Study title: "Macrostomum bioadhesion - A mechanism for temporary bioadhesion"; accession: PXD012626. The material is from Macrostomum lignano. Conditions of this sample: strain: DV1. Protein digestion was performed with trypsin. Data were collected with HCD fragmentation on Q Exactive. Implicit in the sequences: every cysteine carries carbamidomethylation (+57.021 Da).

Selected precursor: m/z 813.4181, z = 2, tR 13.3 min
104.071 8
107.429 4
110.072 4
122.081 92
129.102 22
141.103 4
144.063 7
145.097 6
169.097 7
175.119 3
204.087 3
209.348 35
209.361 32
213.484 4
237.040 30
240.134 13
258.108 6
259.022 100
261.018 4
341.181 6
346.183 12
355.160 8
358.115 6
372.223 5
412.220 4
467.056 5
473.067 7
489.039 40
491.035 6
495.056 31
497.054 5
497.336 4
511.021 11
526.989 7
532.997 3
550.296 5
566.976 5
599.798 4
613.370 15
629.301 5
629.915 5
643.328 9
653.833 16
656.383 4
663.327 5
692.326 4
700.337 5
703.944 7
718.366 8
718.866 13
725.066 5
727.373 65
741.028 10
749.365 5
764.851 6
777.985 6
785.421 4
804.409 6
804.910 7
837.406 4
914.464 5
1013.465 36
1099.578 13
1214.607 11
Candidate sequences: {"KVEQKPESAPADGNR": 0.90}
Theoretical neutral mass: 1624.8169 Da
Precursor mass error: +2.9 ppm
Explained intensity: 11%
Bonds covered: 6 of 14
Neutral mass: 1624.822 Da
Residues the ladder does not order: V2-K5, P6-S8, P10-D12, G13-N14
Marked peaks:
104.071 8 ?
107.429 4 ?
110.072 4 ?
122.081 92 ?
129.102 22 ?
141.103 4 ?
144.063 7 ?
145.097 6 ?
169.097 7 ?
175.119 3 y_1+
204.087 3 ?
209.348 35 ?
209.361 32 ?
213.484 4 ?
237.040 30 ?
240.134 13 ?
258.108 6 ?
259.022 100 ?
261.018 4 ?
341.181 6 ?
346.183 12 y_3+
355.160 8 ?
358.115 6 ?
372.223 5 ?
412.220 4 ?
467.056 5 ?
473.067 7 ?
489.039 40 ?
491.035 6 ?
495.056 31 ?
497.054 5 ?
497.336 4 ?
511.021 11 ?
526.989 7 ?
532.997 3 ?
550.296 5 ?
566.976 5 ?
599.798 4 ?
613.370 15 b_5+
629.301 5 y_6+
629.915 5 ?
643.328 9 ?
653.833 16 ?
656.383 4 ?
663.327 5 ?
692.326 4 ?
700.337 5 y_7+
703.944 7 ?
718.366 8 ?
718.866 13 ?
725.066 5 ?
727.373 65 ?
741.028 10 ?
749.365 5 y_14++
764.851 6 ?
777.985 6 ?
785.421 4 ?
804.409 6 p-H2O++
804.910 7 p-NH3++
837.406 4 ?
914.464 5 ?
1013.465 36 y_10+
1099.578 13 ?
1214.607 11 ?